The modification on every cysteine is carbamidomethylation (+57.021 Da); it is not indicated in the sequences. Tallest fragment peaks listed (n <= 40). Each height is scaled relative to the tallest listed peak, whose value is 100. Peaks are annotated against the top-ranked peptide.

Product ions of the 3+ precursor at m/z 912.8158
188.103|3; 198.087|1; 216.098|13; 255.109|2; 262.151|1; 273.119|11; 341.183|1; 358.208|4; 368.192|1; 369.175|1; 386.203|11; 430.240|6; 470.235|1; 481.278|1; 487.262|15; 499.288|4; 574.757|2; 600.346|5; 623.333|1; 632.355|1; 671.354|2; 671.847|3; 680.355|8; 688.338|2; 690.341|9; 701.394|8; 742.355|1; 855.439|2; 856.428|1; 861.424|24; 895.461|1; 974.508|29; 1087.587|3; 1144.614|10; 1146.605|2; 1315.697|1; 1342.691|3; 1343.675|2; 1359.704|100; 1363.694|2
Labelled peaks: 262.151 -> y2 +SR; 430.240 -> y4 +PA; 487.262 -> y5 +G; 600.346 -> y6 +I; 701.394 -> y7 +T; 861.424 -> y8 +C; 974.508 -> y9 +I; 1087.587 -> y10 +I; 1144.614 -> y11 +G; 623.333 -> y12++ +T; 1359.704 -> y13 +N; 680.355 -> y13++; 470.235 -> y5-NH3; 671.354 -> y13-H2O++; 671.847 -> y13-NH3++; 1146.605 -> y22-H2O++; 188.103 -> internal NT-CO; 198.087 -> internal NT-H2O; 216.098 -> internal NT; 255.109 -> internal NTG-H2O; 273.119 -> internal NTG; 386.203 -> internal NTGI
ID: (+42.01)-RLDIDSPPITARNTGIICTIGPASR 90%
Modifications: acetylation on the N-terminus | Molecular formula: C116H198N36O38S | Matched intensity: 87% | Protein match: Pyruvate kinase PKM (PKM, P14618) | Taxon: Homo sapiens | Stretches of unproven order: R1-R12, P22-A23, S24-R25

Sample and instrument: The sample originates from Homo sapiens. Precursor fragmentation: HCD.